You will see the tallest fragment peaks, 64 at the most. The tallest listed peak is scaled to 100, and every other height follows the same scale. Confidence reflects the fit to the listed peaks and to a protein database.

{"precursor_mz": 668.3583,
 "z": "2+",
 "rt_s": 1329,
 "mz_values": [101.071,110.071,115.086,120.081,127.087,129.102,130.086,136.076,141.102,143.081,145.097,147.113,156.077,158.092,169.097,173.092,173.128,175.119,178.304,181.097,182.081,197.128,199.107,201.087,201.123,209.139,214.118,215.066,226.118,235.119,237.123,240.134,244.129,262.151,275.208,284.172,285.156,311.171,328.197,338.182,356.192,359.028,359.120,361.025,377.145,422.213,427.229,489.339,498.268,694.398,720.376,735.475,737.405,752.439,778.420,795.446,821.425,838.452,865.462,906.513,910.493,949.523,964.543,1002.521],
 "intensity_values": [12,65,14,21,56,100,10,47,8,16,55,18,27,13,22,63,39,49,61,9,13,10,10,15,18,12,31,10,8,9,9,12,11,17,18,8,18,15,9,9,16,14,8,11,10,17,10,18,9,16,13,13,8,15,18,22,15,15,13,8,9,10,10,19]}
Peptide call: AAAAAAAAAAAAAAGHK
Probability correct: 0.99
Modified residues: none | Chemical formula: C56H94N20O18 | Theoretical neutral mass: 1334.7055 Da | From protein: 60S ribosomal protein L36 (O3P69_003911, A0AAW0UI26) | Protein's organism: Scylla paramamosain | Order not shown by the fragments: A8-G15
Peak labels: y1+ (147.113), y2+ (284.172), y10+ (838.452), b2+ (143.081), b3+ (214.118), b4+ (285.156), b5+ (356.192), b6+ (427.229), b7+ (498.268), y1-H2O+ (129.102), y1-NH3+ (130.086), y10-NH3+ (821.425), b5-H2O+ (338.182), a2+ (115.086), a5+ (328.197), imm H (110.071)

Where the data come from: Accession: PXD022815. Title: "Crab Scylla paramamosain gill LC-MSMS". The analysed material came from Scylla paramamosain. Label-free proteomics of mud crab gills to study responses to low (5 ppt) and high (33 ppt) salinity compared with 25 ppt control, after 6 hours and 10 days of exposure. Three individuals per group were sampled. Digest: trypsin. The instrument in this experiment was Orbitrap Fusion Lumos; ions were fragmented by HCD.